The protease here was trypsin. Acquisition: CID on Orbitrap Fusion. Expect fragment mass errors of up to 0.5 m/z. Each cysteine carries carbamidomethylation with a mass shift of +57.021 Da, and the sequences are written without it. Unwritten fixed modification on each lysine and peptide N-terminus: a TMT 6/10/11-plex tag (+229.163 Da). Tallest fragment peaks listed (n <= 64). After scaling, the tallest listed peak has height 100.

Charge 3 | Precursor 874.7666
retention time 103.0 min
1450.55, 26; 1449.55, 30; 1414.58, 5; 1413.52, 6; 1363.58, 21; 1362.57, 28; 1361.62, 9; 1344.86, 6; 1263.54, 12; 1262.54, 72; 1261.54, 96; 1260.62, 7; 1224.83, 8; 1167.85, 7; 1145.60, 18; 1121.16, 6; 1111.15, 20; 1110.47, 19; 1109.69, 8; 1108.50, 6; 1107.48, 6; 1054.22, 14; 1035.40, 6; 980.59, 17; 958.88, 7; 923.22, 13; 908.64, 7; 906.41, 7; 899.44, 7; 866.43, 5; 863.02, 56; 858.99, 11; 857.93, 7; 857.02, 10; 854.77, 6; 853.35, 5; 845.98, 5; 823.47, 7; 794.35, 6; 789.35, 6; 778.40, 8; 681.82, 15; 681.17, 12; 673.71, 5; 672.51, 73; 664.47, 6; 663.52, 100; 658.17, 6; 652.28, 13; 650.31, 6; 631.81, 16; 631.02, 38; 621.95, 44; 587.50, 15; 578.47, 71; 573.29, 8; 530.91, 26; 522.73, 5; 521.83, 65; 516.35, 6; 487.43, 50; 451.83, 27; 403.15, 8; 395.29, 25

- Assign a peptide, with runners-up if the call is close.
  MYGAHLASISTPEEQDFINNR - 99%

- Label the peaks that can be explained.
  395.29 b5^2
403.15 y3
451.83 b6^2
487.43 b7^2
516.35 y4
530.91 b8^2
587.50 b9^2
621.95 b10-H2O^2
631.02 b10^2
652.28 b4
663.52 y5
664.47 y5 13C
672.51 b11-H2O^2
681.82 y11^2 or b11^2
778.40 y6
789.35 b5
794.35 b13^2
858.99 b14^2
906.41 y7
923.22 b15^2
980.59 b16^2
1035.40 y8
1054.22 b17^2
1110.47 b18^2
1145.60 a9
1167.85 b19^2
1224.83 b20^2
1260.62 b10
1261.54 y10
1262.54 y10 13C
1361.62 b11
1362.57 y11
1363.58 y11 13C
1449.55 y12
1450.55 y12 13C

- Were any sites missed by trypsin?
  Missed cleavages: none.

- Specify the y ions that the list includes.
  y3, y4, y5, y6, y7, y8, y10, y11 and y12.